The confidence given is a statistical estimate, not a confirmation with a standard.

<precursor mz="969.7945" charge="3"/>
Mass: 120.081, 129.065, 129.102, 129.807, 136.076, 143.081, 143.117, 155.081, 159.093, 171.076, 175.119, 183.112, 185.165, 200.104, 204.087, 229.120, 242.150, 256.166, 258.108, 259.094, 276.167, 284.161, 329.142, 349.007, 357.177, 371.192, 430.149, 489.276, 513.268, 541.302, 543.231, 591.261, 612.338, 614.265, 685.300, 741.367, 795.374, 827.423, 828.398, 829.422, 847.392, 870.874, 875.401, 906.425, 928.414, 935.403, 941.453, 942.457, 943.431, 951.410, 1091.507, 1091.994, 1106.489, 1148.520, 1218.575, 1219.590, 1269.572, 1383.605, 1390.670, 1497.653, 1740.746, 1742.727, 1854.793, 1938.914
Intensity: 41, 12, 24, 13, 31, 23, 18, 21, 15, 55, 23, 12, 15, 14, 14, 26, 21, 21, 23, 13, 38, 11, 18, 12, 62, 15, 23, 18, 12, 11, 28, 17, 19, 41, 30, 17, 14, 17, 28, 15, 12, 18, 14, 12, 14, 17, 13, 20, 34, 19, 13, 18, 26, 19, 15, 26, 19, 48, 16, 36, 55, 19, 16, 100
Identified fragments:
y1 175.119
y2 276.167
y4 489.276
y6 741.367
y6(2+) 371.192
y7 828.398
y8 943.431
y9 1106.489
y10 1269.572
y12 1497.653
y14 1740.746
y14(2+) 870.874
y18(2+) 1091.994
y19(2+) 1148.520
b2 229.120
b3 357.177
b5 541.302
b6 612.338
internal IAA 256.166
imm Y 136.076
Rank 1: VEQIAAIAQ(deam)ELNELDYYDSHN(deam)VNTR [60%]; VEQIAAIAQ(deam)ELNELDYYDSHNVN(deam)TR [30%]
Species: Homo sapiens

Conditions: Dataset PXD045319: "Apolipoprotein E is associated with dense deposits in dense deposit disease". Derived from Homo sapiens. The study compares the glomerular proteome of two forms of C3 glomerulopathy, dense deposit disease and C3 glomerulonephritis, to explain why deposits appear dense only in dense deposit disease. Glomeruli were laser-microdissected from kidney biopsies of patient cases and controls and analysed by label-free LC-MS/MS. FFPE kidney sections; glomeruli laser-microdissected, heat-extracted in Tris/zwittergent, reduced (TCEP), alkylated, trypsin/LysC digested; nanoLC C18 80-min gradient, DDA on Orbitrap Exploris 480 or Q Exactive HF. Sample conditions: material: laser-microdissected glomeruli (FFPE kidney biopsy). Digestion was done with trypsin.